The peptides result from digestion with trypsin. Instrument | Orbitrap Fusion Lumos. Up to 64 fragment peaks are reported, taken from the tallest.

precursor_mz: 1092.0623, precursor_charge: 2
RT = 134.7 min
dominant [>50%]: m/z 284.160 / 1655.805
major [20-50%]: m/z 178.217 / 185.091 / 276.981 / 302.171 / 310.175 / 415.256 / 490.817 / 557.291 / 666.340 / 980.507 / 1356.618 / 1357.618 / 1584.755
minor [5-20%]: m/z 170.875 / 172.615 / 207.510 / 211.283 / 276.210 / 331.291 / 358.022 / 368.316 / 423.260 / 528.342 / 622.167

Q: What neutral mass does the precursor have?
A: 2182.110 Da, from (m/z − 1.00728) × 2.

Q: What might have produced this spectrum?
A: TTVLLADINDFNTVNEIYK
Confidence: 99%

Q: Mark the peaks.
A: b2-18 185.091; b3-18 284.160; b3 302.171; y2 310.175; b4 415.256; y3 423.260; b5 528.342; y5 666.340; y8 980.507; y13 1584.755; y14 1655.805